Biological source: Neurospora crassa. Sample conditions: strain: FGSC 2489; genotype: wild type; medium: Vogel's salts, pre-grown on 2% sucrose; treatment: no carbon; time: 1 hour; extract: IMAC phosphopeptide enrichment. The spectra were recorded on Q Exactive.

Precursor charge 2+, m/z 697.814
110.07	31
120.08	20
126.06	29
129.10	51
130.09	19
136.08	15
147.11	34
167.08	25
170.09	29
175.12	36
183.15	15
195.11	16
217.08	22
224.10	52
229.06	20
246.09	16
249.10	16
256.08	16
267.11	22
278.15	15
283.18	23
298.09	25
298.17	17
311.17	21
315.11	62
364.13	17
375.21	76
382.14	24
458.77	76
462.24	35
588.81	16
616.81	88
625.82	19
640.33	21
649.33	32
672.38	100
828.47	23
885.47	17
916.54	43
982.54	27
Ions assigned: [(129.10, "y1-H2O"), (130.09, "y1-NH3"), (147.11, "y1"), (229.06, "b2-NH3"), (246.09, "b2"), (278.15, "y2"), (298.17, "internal PLS"), (311.17, "internal PGGV"), (315.11, "b3-H3PO4"), (375.21, "y3"), (462.24, "y4"), (672.38, "y6"), (828.47, "y8"), (982.54, "y10")]
Possible sequences:
  NMS(ph)PGGVPLSPMK (confidence 99%)
Chemical formula: C56H96N15O20PS2
Calculated monoisotopic mass: 1393.6135 Da
Explained intensity: 41%
Backbone bonds with an ion: 8 of 12
Measured neutral mass: 1393.613 Da